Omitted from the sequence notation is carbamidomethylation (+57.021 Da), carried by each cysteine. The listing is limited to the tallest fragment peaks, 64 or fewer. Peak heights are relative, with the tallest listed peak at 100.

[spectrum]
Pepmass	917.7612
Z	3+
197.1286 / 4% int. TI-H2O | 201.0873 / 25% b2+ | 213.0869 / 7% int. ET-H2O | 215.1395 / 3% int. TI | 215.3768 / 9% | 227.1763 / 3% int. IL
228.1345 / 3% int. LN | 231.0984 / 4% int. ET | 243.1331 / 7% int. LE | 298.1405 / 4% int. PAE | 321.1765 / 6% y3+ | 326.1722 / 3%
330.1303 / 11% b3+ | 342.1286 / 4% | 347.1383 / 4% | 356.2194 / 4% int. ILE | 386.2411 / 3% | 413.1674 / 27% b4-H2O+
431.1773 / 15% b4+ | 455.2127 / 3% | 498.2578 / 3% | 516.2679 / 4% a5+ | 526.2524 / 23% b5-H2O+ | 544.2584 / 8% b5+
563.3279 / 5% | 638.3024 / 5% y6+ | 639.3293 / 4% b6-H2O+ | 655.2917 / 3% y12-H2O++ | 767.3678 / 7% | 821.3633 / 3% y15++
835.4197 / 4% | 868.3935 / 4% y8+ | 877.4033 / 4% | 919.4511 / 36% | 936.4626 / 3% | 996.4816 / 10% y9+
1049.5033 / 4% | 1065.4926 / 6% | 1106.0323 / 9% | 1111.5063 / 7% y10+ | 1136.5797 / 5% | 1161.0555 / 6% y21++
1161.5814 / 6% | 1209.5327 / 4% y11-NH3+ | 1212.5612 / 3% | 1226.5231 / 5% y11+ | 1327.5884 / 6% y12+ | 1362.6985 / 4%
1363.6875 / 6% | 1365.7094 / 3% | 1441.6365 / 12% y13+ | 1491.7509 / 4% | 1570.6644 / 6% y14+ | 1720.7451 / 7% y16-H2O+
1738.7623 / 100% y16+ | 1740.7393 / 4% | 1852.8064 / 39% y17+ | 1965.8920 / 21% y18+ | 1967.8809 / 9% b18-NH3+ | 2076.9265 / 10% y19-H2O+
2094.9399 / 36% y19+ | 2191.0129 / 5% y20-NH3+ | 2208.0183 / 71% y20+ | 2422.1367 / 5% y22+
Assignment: AEETILELNPAENTDDKTESTESSK
Certainty: 0.99
Molecular formula: C112H183N29O51; Monoisotopic mass: 2750.2618 Da; Error: -0.0 ppm; Backbone bonds with an ion: 18 of 24; Order not shown by the fragments: A1-E2, T18-E19, S20-E22, S23-K25

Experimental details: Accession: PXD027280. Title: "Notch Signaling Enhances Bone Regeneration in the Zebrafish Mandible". The sample was prepared from Danio rerio. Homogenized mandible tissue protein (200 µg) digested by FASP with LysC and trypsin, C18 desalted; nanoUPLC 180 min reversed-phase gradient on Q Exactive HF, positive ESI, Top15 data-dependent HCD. Experimental condition: material: regenerating mandible tissue. Protein digestion was performed with trypsin. Mass spectrometer: Q Exactive HF. Fragment peaks have been charge-reduced to 1+ wherever their charge could be determined.